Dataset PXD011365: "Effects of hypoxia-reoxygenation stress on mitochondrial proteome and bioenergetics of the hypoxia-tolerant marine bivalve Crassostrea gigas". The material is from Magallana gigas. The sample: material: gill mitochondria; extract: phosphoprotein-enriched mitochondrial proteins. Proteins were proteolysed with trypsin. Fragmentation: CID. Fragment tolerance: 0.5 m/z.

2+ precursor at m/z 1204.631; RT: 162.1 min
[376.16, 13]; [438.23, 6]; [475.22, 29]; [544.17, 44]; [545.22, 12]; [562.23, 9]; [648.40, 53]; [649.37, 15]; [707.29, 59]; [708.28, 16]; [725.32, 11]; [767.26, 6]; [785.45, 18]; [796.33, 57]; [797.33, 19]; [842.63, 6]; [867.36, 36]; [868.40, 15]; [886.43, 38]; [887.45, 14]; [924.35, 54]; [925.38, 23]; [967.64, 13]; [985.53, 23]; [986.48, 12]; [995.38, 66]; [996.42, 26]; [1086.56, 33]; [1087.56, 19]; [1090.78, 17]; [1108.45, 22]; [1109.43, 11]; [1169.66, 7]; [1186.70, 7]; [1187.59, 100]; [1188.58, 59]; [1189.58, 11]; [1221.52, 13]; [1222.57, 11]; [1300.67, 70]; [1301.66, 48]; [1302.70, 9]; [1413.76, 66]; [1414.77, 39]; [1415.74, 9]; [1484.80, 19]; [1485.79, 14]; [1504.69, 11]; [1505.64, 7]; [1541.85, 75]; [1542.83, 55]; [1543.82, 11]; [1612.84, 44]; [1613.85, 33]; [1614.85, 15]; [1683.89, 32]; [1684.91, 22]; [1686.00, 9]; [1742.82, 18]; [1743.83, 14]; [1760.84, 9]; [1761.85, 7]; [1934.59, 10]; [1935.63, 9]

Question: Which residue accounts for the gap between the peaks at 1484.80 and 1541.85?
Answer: Measured gap 57.05 versus residue mass 57.02: a match to glycine (G).

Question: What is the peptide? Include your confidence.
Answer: (ac)-ADFVSYAAGALITTVTHPLGYAK (almost certain, 99%)

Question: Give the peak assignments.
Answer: 376.16 = b3 | 438.23 = y4 | 475.22 = b4 | 544.17 = b5-H2O | 545.22 = b5-H2O isotope | 562.23 = b5 | 648.40 = y6 | 649.37 = y6 isotope | 707.29 = b6-H2O or y13++ | 725.32 = b6 | 767.26 = y7-H2O | 785.45 = y7 | 796.33 = b7 | 797.33 = b7 isotope | 842.63 = y17++ | 867.36 = b8 | 886.43 = y8 | 887.45 = y8 isotope | 924.35 = b9 | 925.38 = b9 isotope | 967.64 = y19++ | 985.53 = y9 | 986.48 = y9 isotope | 995.38 = b10 | 996.42 = b10 isotope | 1086.56 = y10 | 1087.56 = y10 isotope | 1090.78 = y21++ | 1108.45 = b11 | 1109.43 = b11 isotope | 1169.66 = y11-H2O | 1187.59 = y11 | 1188.58 = y11 isotope | 1221.52 = b12 | 1222.57 = b12 isotope | 1300.67 = y12 | 1301.66 = y12 isotope | 1413.76 = y13 | 1414.77 = y13 isotope | 1484.80 = y14 | 1485.79 = y14 isotope | 1504.69 = b15-H2O | 1505.64 = b15-H2O isotope | 1541.85 = y15 | 1542.83 = y15 isotope | 1612.84 = y16 | 1613.85 = y16 isotope | 1683.89 = y17 | 1684.91 = y17 isotope | 1742.82 = b17-H2O | 1743.83 = b17-H2O isotope | 1760.84 = b17 | 1761.85 = b17 isotope

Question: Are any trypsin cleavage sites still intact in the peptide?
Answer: No site was missed.